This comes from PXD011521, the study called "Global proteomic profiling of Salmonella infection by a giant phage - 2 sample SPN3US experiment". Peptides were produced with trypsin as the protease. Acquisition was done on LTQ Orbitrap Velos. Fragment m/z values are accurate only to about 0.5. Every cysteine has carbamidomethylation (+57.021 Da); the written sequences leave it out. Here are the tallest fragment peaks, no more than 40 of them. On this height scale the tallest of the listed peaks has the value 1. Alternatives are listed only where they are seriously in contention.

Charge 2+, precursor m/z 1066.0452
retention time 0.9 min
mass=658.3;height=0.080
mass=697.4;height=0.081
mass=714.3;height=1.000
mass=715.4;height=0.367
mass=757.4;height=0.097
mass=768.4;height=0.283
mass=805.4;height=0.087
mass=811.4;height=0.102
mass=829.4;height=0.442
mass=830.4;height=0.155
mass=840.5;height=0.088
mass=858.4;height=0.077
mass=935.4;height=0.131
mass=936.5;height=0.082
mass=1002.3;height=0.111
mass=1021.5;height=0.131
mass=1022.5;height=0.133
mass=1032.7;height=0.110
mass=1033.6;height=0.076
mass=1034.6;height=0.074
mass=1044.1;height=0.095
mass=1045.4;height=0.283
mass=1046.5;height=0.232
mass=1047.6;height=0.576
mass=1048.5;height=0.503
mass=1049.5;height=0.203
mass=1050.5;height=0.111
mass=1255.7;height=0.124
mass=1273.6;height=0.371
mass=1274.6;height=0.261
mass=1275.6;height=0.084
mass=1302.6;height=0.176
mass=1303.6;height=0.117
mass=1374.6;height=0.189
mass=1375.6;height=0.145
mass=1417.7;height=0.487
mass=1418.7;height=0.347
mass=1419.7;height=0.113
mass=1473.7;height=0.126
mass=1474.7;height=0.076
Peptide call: ITNITDVTPNPHNGCRPPK (confidence 0.90)
Mods: only the fixed ones
Calculated monoisotopic mass: 2130.0640 Da
Precursor mass error: +5.5 ppm
Measured neutral mass: 2130.076 Da
Matched peaks: b6 (658.3), y6-NH3 (697.4), y6 (714.3), y6 M+1 (715.4), b7 (757.4), y7-NH3 (811.4), b8-H2O (840.5), b8 (858.4), y9-NH3 (1045.4), y9-NH3 M+1 (1046.5), y11 (1273.6), y11 M+1 (1274.6), y12 (1374.6), y12 M+1 (1375.6), b13 (1417.7), b13 M+1 (1418.7), y13 (1473.7), b14 (1474.7)